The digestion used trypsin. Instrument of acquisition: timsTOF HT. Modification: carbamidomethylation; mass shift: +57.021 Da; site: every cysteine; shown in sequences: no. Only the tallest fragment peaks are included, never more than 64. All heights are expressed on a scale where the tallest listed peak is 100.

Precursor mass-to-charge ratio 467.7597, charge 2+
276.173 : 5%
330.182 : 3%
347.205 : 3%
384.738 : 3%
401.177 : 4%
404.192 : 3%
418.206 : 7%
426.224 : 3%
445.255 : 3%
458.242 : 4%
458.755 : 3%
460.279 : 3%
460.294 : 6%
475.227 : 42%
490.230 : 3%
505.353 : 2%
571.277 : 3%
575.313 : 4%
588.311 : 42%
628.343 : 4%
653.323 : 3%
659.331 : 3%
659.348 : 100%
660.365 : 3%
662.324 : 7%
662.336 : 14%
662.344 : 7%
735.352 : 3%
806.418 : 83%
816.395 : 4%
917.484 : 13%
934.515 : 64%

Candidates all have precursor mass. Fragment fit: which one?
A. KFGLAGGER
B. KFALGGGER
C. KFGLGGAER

It is B, KFALGGGER. b and y ions matched in the spectrum: 5 for A, 9 for B and 4 for C.

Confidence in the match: 99%
Interpreted peaks: b2 = 276.173, y7++ = 330.182, b3 = 347.205, y4-NH3 = 401.177, y4 = 418.206, precursor-H2O++ = 458.755, b4 = 460.294, y5 = 475.227, y6 = 588.311, y7 = 659.348, y8 = 806.418, precursor = 934.515